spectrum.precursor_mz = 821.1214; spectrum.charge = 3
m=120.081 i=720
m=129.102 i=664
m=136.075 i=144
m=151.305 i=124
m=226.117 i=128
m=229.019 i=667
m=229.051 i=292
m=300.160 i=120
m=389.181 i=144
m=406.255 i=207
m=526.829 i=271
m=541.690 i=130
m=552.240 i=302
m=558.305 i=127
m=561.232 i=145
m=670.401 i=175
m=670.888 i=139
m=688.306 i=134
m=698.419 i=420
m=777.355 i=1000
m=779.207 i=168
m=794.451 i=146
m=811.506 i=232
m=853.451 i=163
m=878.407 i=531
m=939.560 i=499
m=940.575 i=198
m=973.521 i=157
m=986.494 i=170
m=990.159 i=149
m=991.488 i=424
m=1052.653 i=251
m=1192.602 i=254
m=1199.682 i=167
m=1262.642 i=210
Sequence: KIQASGILQLFASLLTPQSSC[Carbamidomethyl]KA [fairly high, 90%]
Mods: carbamidomethylation on C21 | Calculated mass: 2460.3410 Da | Mass error: +0.5 ppm | Backbone bonds with an ion: 9 of 22 | Protein's organism: Homo sapiens | Measured neutral mass: 2460.342 Da | Residues whose order the peaks leave open: K1-I7, A12-L14, P17-Q18, S19-A23
Assignments: imm(F) at 120.081 | int. PQ at 226.117 | y7++ at 389.181 | b8++ at 406.255 | b10++ at 526.829 | y5 at 552.240 | b13-H2O++ at 670.401 | b13-NH3++ at 670.888 | int. PQSSC[Carbamidomethyl]K at 688.306 | b7 at 698.419 | y7 at 777.355 | b8 at 811.506 | y8 at 878.407 | b9 at 939.560 | y9 at 991.488 | b10 at 1052.653 | y12 at 1262.642

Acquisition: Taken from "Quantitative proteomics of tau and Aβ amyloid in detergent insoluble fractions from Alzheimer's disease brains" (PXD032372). The sample comes from Homo sapiens. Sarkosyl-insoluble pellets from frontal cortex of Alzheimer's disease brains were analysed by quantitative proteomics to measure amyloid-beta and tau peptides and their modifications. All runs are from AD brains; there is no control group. Sample conditions: material: frontal cortex; clinical group: Alzheimer's disease. Digest: Lys-N. MS2 spectra: HCD, acquired on Orbitrap Eclipse.